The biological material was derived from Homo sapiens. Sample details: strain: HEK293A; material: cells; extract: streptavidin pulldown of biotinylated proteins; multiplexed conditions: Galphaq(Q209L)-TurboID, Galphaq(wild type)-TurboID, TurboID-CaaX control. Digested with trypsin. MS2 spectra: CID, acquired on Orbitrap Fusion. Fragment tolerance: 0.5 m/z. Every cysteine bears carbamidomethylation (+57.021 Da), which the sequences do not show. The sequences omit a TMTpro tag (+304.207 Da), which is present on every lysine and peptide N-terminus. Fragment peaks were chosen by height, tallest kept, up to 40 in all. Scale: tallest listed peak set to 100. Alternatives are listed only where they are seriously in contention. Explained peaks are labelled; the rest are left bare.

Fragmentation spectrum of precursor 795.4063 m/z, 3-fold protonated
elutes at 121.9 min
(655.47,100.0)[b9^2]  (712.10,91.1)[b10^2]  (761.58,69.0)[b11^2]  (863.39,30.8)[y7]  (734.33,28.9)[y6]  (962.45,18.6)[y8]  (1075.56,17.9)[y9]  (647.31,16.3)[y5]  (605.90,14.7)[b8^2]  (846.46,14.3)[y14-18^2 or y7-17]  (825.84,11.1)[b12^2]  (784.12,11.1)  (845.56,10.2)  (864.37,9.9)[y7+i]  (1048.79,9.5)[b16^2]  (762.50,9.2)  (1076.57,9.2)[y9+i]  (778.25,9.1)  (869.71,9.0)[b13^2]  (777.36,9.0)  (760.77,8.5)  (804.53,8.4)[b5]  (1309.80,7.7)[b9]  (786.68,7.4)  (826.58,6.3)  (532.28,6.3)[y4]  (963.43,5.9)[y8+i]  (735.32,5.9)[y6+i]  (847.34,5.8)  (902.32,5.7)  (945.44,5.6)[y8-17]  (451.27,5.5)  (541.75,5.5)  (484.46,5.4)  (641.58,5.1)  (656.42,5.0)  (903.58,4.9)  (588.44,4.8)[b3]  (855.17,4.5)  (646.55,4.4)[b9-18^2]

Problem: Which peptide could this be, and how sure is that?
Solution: VALSEYDQVLVESDNENR - 0.99

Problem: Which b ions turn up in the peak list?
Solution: b3, b5, b8, b9, b10, b11, b12, b13 and b16.

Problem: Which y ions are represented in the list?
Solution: y4, y5, y6, y7, y8 and y9.

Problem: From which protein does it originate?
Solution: Guanine nucleotide-binding protein subunit alpha-11 (GNA11, P29992), residues 230 to 247 (shared; other genes: 1).

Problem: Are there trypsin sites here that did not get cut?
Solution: There are none.